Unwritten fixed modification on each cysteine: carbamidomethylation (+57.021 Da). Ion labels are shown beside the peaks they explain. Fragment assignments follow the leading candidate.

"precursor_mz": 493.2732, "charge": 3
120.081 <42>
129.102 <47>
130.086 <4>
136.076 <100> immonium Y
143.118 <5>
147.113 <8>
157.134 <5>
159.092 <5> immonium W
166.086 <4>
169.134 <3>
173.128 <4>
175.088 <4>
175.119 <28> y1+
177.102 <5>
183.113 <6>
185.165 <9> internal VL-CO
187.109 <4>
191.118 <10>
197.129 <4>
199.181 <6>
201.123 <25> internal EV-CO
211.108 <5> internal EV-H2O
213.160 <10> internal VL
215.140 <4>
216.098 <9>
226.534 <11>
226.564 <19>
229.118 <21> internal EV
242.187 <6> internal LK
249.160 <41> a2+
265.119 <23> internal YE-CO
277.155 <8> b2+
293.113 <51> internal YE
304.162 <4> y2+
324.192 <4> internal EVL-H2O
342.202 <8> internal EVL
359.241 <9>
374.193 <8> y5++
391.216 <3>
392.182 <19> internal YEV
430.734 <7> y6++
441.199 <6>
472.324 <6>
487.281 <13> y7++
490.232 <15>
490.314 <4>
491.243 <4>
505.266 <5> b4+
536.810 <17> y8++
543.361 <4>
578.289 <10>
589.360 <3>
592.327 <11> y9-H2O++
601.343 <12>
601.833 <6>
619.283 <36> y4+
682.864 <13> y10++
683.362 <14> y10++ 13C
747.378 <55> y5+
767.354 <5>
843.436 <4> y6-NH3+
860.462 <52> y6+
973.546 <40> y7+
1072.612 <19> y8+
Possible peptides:
1) IYEVLLKEWER (confidence 99%)
Matched intensity: 69%
Cleavages seen: 9 of 10
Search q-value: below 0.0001
Organism: Fervidobacterium pennivorans
Neutral mass: 1476.798 Da
Termini: one end was not made by the enzyme
Residues whose order the peaks leave open: E8-W9

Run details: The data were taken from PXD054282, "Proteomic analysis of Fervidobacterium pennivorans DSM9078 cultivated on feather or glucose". The sample was obtained from Fervidobacterium pennivorans DSM 9078. Sample conditions: strain: DSM 9078; genome: CP003260. Protein digestion was performed with trypsin. MS/MS acquired on Orbitrap Exploris 480.